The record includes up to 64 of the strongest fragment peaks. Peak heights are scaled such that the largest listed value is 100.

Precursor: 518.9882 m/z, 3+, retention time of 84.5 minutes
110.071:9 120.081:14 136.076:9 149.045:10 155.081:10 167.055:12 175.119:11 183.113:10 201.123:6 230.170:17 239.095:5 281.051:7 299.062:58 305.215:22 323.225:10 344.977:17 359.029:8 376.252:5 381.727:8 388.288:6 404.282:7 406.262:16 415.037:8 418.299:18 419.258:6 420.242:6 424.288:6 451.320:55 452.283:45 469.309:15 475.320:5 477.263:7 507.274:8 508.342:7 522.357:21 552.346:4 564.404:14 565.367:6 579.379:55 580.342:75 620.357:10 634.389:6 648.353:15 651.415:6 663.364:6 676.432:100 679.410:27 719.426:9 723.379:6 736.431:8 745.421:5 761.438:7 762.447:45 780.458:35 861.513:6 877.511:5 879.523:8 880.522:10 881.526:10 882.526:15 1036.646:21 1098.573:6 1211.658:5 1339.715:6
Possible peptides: {"[TMTpro]-FQVTVPGAK[TMTpro]": "99%"}
Elemental formula: C60[13C]14H121N13[15N]4O18
Calculated mass: 1553.9427 Da
Precursor mass error: +0.1 ppm
Bonds covered: 8 of 8
Source protein: AHNAK nucleoprotein (Ahnak, E9Q616)
Location: 246-254
Organism: Mus musculus
Observed mass: 1553.943 Da
Order not fixed by the main ion series: none
Peak assignments: 451.320 -> y_1 +K[TMTpro], 522.357 -> y_2 +A, 579.379 -> y_3 +G, 676.432 -> y_4 +P, 552.346 -> y_8++, 452.283 -> b_1 +[TMTpro]-F, 580.342 -> b_2 +Q, 679.410 -> b_3 +V, 780.458 -> b_4 +T, 879.523 -> b_5 +V, 762.447 -> b_4-H2O, 861.513 -> b_5-H2O, 424.288 -> a_1, 651.415 -> a_3, 155.081 -> int PG, 183.113 -> int VT-H2O, 201.123 -> int VT, 120.081 -> imm. F, 305.215 -> intact tag, 880.522 -> b_5 M+1, 881.526 -> b_5 M+2

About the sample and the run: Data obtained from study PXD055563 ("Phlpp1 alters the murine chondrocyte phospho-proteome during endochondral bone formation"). The sample was sourced from Mus musculus. Experimental condition: material: chondrocytes; extract: total protein (unenriched); fraction: 08. Proteins were digested with trypsin. Measurements were performed with Orbitrap Fusion Lumos as the instrument.